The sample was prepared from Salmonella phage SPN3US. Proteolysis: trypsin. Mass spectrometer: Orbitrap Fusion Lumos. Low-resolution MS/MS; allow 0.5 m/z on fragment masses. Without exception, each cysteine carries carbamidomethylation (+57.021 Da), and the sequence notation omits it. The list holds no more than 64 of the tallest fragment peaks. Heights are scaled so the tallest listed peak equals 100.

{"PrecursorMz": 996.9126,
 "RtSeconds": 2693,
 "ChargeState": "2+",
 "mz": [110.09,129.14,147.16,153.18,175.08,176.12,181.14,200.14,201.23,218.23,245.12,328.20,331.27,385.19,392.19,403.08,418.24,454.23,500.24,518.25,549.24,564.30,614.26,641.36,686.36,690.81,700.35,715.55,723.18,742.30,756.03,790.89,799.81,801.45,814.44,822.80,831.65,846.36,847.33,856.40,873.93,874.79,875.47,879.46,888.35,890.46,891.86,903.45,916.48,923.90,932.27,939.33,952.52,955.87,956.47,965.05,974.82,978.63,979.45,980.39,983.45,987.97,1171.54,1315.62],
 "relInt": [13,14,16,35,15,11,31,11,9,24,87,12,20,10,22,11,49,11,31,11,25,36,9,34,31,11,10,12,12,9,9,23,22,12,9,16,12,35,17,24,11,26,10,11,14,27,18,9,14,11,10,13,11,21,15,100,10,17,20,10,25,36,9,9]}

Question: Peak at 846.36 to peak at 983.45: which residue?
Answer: The step is 137.09; histidine (H) has residue mass 137.06 and matches it.

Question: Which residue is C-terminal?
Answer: That is lysine (K).

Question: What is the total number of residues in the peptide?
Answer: 18 residues.

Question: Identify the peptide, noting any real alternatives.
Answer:
* PM(+15.99)FGDNGSGMHCHMSLAK (99%)

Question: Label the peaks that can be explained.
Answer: imm(H) 110.09 | y1-H2O 129.14 | y1 147.16 | y2-H2O 200.14 | y2 218.23 | b2 245.12 | y3 331.27 | b3 392.19 | y4 418.24 | y5 549.24 | b5 564.30 | y6 686.36 | y13^2 715.55 | y15^2 801.45 | y7 846.36 | y7 iso1 847.33 | y16^2 874.79 | b9 or b16-H2O^2 879.46 | b16^2 888.35 | b17^2 923.90 | y8 983.45 | precursor-H2O^2 987.97 | y10 1171.54 | y12 1315.62

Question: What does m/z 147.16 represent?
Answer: The peak at m/z 147.16 belongs to y1, i.e. the last residue (K), charge 1+.

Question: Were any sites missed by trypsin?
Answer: None present.

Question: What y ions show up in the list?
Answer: y1, y2, y3, y4, y5, y6, y7, y8, y10, y12, y13, y15 and y16.

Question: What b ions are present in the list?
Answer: b2, b3, b5, b16 and b17.